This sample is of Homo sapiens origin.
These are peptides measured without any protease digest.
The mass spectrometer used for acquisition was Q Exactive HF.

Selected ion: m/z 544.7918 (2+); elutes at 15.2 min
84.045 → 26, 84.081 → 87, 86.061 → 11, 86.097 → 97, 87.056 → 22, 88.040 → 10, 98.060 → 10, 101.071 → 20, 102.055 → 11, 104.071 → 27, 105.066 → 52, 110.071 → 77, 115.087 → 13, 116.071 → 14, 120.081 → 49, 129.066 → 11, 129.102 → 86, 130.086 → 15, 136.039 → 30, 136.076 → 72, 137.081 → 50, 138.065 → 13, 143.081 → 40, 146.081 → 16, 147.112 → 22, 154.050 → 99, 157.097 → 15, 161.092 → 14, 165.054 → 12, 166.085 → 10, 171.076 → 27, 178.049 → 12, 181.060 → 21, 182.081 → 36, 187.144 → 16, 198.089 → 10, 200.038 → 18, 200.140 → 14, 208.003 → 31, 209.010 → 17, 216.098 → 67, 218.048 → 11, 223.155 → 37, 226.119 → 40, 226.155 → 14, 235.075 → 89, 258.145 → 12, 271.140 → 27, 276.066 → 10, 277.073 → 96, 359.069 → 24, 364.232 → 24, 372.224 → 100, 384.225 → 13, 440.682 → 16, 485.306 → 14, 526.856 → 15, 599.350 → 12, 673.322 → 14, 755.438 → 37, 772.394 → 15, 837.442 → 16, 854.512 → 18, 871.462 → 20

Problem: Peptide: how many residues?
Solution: 10 residues long.

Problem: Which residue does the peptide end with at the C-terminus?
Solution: K, that is, lysine.

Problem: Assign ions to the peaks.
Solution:
| m/z | ion |
|---|---|
| 147.112 | y1 |
| 372.224 | y3 |
| 485.306 | y4 |
| 599.350 | y5 |
| 755.438 | y7 |
| 854.512 | y8 |
| 235.075 | b2 |
| 129.102 | y1-H2O |
| 130.086 | y1-NH3 |
| 258.145 | y2-NH3 |
| 171.076 | b2-CH4SO |
| 271.140 | internal GVN |
| 384.225 | internal GVNL |
| 84.045 | immonium Q-NH3 |
| 84.081 | immonium K-NH3 |
| 86.097 | immonium L/I |
| 87.056 | immonium N |
| 101.071 | immonium Q |

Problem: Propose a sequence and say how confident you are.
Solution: {"SM(ox)VGVNLPQK": "99%"}

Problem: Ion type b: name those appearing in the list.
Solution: b2.

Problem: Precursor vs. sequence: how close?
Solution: The expected m/z is 544.7921, making the error -0.5 ppm.

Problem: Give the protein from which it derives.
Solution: Phosphoglycerate kinase 1 (PGK1, P00558), residues 175 to 184.

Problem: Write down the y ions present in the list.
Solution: y1, y3, y4, y5, y7 and y8.